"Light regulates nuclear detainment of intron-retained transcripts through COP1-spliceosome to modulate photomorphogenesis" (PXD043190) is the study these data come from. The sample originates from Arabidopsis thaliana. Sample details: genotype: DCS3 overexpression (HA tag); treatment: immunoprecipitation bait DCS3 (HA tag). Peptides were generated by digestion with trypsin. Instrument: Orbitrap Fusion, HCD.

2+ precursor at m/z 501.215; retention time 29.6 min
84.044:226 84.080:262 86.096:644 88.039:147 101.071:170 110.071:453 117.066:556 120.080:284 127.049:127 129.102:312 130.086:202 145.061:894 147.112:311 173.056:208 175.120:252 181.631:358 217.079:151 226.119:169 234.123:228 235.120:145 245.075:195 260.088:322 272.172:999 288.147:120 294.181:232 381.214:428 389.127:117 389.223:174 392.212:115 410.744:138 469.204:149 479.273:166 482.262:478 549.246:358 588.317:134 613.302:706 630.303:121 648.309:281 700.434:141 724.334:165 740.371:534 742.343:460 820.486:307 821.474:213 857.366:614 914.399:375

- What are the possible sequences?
  1. SGDEMTSFK: 0.99

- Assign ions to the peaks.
  84.044 = immonium E-H2O | 84.080 = immonium K-NH3 | 88.039 = immonium D | 117.066 = a2 | 120.080 = immonium F | 127.049 = b2-H2O | 129.102 = y1-H2O | 130.086 = y1-NH3 | 145.061 = b2 | 147.112 = y1 | 173.056 = int GD | 245.075 = int DE | 260.088 = b3 | 294.181 = y2 | 381.214 = y3 | 389.127 = b4 | 482.262 = y4 | 613.302 = y5 | 724.334 = y6-H2O | 742.343 = y6 | 857.366 = y7 | 914.399 = y8

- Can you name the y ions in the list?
  y1, y2, y3, y4, y5, y6, y7 and y8.

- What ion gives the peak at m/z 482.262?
  The ion y4 gives the peak at m/z 482.262; it corresponds to the last 4 residues (TSFK), charge 1+.

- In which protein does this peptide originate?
  Heat shock protein 90-1 (HSP90-1, P27323), residues 442 to 450; the same sequence is also encoded elsewhere (other genes: 3).

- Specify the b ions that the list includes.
  b2, b3 and b4.